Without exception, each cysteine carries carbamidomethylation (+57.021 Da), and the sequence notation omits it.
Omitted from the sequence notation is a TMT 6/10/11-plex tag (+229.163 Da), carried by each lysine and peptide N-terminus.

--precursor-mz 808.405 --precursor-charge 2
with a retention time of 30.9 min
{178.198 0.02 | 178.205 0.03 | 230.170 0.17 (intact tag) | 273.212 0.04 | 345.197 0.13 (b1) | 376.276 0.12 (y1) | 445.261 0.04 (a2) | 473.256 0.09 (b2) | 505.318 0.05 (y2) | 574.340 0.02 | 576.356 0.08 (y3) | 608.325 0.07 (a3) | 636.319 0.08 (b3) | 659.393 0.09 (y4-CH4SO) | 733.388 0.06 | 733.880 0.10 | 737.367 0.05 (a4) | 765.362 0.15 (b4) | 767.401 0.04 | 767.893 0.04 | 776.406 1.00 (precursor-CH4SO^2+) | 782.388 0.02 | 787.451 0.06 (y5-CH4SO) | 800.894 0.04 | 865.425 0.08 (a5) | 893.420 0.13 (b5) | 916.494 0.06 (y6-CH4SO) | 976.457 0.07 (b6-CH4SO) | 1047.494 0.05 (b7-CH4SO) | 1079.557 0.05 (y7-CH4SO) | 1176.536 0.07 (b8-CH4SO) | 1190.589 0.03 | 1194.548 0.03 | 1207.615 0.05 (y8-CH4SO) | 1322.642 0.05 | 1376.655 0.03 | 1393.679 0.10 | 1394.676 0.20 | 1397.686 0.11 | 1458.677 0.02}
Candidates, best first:
1. DQYEQM(ox)AEK, probability 99%
Modifications: oxidation on M6; Formula: C63[13C]8H112N14[15N]2O24S; Calculated mass: 1614.7965 Da; Share of listed intensity explained: 74%; Cleavages seen: 8 of 8; Neutral mass: 1614.795 Da; Stretches of unproven order: none

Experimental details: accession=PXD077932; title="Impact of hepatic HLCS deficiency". The specimen is from Mus musculus. Protein digestion was performed with trypsin. Setup: Orbitrap Fusion Lumos, HCD.